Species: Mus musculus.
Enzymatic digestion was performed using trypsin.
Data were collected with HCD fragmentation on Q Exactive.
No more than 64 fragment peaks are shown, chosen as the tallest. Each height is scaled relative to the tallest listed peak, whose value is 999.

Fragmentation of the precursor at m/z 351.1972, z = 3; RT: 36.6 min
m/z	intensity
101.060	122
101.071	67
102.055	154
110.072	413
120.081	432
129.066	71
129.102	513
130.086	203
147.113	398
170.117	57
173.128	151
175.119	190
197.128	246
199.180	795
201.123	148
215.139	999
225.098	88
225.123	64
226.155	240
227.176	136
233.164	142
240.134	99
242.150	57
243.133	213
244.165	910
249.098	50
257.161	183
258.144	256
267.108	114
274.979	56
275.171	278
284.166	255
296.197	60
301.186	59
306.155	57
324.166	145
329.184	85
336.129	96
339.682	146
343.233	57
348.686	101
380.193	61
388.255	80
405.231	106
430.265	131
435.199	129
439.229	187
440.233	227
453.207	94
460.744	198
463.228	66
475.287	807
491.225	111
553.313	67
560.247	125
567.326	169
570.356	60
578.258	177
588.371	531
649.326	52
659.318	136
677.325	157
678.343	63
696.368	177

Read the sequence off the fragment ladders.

Precursor m/z = 351.1972, charge = 3+, neutral mass = 1050.570 Da.

y series (read from the C-terminus; start 19.018, water plus a proton):
y1 147.113: +128.095 = K
y2 244.165: +97.052 = P
y3 343.233: +99.068 = V
y4 430.265: +87.032 = S
y5 567.326: +137.061 = H
y6 696.368: +129.042 = E
Delta (MH+ - last y): 355.21 = a gap, left open

The steps fix (355.21 Da)EHSVPK, where a mass stands for residues that they leave open.

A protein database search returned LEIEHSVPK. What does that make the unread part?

The gap of 355.21 is LEI, calculated 355.211.
Whole peptide: calculated 1050.571 Da, measured 1050.570.

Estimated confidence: 99%
Labelled peaks: 102.06 [immonium E] | 110.07 [immonium H] | 129.10 [y1-H2O] | 130.09 [y1-NH3] | 147.11 [y1] | 215.14 [a2] | 225.12 [b2-H2O] | 226.16 [y2-H2O] | 243.13 [b2] | 244.17 [y2] | 284.17 [y5++] | 306.16 [internal HSV-H2O] | 324.17 [internal HSV] | 339.68 [y6-H2O++] | 343.23 [y3] | 348.69 [y6++] | 380.19 [internal IEH] | 405.23 [y7++] | 430.27 [y4] | 453.21 [internal EHSV] | 460.74 [y8-H2O++] | 567.33 [y5] | 696.37 [y6]